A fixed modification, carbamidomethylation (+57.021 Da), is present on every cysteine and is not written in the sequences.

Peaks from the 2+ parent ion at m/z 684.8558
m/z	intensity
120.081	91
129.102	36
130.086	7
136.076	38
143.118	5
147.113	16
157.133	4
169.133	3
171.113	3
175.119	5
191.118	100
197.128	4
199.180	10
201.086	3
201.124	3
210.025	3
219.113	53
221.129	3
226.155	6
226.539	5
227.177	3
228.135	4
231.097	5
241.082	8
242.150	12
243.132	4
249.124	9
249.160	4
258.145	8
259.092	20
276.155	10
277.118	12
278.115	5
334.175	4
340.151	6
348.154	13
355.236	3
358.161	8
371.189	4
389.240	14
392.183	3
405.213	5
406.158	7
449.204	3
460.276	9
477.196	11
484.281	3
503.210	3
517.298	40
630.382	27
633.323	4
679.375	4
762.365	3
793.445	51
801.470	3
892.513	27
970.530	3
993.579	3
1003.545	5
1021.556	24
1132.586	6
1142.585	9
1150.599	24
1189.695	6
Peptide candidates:
1) AFEEVYLGALEK (0.99)
PTMs: none
Error: -0.2 ppm
Intensity explained: 87%
From protein: Methyl-accepting chemotaxis protein (Ferpe_0173, H9U9Y1)
Order not fixed by the main ion series: A1-F2
Fragment annotation: 147.113 y1, 276.155 y2, 389.240 y3, 460.276 y4, 517.298 y5, 630.382 y6, 793.445 y7, 892.513 y8, 1021.556 y9, 1150.599 y10, 219.113 b2, 348.154 b3, 477.196 b4, 129.102 y1-H2O, 130.086 y1-NH3, 258.145 y2-H2O, 1003.545 y9-H2O, 1132.586 y10-H2O, 191.118 a2, 449.204 a4, 143.118 LG-CO internal, 171.113 LG internal, 231.097 EE-CO internal, 241.082 EE-H2O internal, 242.150 LGA internal, 243.132 LE internal, 249.124 FE-CO internal, 259.092 EE internal, 277.118 FE internal, 334.175 YLG internal, 340.151 EEV-H2O internal, 355.236 LGAL internal, 358.161 EEV internal, 392.183 EVY internal, 405.213 YLGA internal, 406.158 FEE internal, 120.081 imm(F), 136.076 imm(Y)

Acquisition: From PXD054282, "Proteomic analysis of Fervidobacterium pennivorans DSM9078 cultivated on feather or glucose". organism=Fervidobacterium pennivorans DSM 9078. Conditions of this sample: strain: DSM 9078; genome: CP003260. The protease used was trypsin. The experiment used Orbitrap Exploris 480 as its mass spectrometer.